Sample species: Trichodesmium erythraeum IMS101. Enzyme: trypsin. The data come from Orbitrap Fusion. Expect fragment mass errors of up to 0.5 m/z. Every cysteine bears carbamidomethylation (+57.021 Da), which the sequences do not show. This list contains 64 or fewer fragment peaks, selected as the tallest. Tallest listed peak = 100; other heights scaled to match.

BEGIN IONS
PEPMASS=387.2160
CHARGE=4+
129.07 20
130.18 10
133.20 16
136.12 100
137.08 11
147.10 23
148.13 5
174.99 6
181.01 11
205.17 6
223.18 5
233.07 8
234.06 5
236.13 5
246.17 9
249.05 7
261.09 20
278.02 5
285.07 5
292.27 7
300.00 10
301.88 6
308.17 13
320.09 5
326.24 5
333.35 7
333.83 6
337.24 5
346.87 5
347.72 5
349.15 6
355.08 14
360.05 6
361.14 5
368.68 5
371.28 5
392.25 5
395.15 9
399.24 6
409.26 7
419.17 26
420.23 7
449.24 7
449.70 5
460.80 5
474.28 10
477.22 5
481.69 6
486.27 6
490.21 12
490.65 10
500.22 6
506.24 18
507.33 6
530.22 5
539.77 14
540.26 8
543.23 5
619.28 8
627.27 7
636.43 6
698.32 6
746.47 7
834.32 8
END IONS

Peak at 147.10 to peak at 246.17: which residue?
The distance between the peaks is 99.07, which fits the residue mass of valine (V), 99.07.

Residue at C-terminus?
K, lysine.

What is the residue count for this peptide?
A total of 13 residues.

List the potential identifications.
LYQGIHAEKPYVK (0.99)

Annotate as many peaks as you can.
y1 at 147.10; y2 at 246.17; y3 at 409.26; y4 at 506.24; y7 at 834.32; y8^2+ at 486.27; y1-H2O at 129.07; immonium Y at 136.12; y4 13C at 507.33

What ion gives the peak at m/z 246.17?
That's y2 at m/z 246.17, in other words the last 2 residues (VK), charge 1+.

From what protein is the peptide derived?
Glycosyl hydrolase-like 10 domain-containing protein (Tery_2822, Q110S6), residues 281 to 293.